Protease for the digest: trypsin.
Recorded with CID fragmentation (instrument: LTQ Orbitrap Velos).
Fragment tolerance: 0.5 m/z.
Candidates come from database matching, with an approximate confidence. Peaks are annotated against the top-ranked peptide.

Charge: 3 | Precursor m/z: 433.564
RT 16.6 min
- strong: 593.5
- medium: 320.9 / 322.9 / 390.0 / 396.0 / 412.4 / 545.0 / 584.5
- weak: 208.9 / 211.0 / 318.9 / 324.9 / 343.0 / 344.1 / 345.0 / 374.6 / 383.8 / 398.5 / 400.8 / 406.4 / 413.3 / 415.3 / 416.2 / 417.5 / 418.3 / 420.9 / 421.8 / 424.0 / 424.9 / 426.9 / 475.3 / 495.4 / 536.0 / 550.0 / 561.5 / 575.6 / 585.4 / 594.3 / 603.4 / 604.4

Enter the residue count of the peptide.
A total of 11 residues.

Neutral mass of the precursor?
1297.670 Da, which is the difference m/z − 1.00728 multiplied by 3.

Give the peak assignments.
475.3,y4
495.4,y8(2+)
545.0,y9(2+) +V
593.5,y10(2+) +P
396.0,y10(3+)
211.0,b2 +IP
412.4,b7(2+)
584.5,y10-H2O(2+)
390.0,y10-H2O(3+)

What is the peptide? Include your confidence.
IPVHM[+15.9949]TETINK
Conf.: near certain, 99%
Alternatives: nothing close

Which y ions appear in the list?
y4, y8, y9 and y10.

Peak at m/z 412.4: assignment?
For m/z 412.4, the assignment is b7(2+): the first 7 residues (IPVHMTE), charge 2+.